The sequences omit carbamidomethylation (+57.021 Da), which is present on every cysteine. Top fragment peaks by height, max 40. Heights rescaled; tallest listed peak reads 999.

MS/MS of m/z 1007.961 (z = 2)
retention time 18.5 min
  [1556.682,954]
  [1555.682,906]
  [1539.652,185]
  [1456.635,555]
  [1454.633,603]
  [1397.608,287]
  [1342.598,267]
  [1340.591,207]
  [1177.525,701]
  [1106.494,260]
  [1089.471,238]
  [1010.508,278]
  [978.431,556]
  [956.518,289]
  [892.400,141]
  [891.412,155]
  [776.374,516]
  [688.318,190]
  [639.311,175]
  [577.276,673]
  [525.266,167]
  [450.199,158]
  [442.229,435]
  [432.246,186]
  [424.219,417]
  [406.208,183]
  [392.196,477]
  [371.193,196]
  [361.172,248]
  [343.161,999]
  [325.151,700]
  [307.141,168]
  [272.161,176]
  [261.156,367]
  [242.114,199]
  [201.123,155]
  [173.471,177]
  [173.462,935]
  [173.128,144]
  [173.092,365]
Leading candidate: ATSTVTGGYAQSDAQGQMNK
Chance of being right: 0.99
Mods: none
Elemental formula: C81H131N25O33S
Share of listed intensity explained: 63%
Measured neutral mass: 2013.907 Da
Termini: one end was not made by the enzyme
Peak assignments: {"261.156": "y2 +NK", "392.196": "y3 +M", "577.276": "y5 +GQ", "776.374": "y7 +AQ", "978.431": "y9 +SD", "1106.494": "y10 +Q", "1177.525": "y11 +A", "1340.591": "y12 +Y", "1397.608": "y13 +G", "1454.633": "y14 +G", "1555.682": "y15 +T", "173.092": "b2 +AT", "361.172": "b4 +ST", "1089.471": "y10-NH3", "242.114": "b3-H2O", "343.161": "b4-H2O", "442.229": "b5-H2O", "173.128": "internal TV-CO", "201.123": "internal TV", "450.199": "internal YAQS", "1556.682": "y15 iso1"}

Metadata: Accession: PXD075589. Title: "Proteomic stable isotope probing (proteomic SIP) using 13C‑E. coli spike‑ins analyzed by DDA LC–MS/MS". Recorded for this sample: organism: mouse gut microbiome with Escherichia coli spike-in; material: feces peptides spiked with E. coli peptides; treatment: 13C-labeled E. coli peptide spike-in; dose: 2 atom% 13C. Proteins were proteolysed with trypsin. These are HCD spectra acquired on Orbitrap Fusion.